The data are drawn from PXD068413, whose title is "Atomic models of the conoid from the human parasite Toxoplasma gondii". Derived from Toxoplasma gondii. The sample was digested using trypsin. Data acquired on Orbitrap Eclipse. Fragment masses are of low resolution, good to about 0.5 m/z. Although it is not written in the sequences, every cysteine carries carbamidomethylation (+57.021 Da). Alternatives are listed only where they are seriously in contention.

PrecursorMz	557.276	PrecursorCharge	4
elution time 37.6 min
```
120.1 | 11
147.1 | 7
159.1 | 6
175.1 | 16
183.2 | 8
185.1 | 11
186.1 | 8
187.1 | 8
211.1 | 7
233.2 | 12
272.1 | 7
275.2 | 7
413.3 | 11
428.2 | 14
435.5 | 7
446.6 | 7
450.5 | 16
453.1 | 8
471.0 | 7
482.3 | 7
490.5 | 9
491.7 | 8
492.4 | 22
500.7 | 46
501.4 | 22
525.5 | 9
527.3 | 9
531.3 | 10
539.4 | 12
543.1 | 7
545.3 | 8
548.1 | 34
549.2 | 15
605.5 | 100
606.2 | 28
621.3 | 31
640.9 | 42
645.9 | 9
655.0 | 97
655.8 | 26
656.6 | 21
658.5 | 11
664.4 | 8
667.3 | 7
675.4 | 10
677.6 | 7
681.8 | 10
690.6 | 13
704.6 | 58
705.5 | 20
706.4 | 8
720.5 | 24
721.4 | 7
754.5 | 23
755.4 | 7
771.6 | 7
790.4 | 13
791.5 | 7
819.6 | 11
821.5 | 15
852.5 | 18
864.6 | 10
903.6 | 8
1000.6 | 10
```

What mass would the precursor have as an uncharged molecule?
Computed: 2225.075 Da. Method: (m/z − 1.00728) × 4.

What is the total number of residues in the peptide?
Length: 20 residues.

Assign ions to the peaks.
175.1 [y1]; 435.5 [y3]; 490.5 [b9++]; 492.4 [y4]; 548.1 [b10++]; 605.5 [b11++]; 621.3 [y5]; 645.9 [b12-H2O++]; 655.0 [b12++]; 658.5 [b6]; 704.6 [b13++]; 720.5 [y6]; 721.4 [y6 iso1]; 819.6 [y7]; 1000.6 [y9-NH3]

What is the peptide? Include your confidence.
  RPTSESPHSDDVVVVEGM[+15.9949]LR [99%]

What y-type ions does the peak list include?
y1, y3, y4, y5, y6 and y7.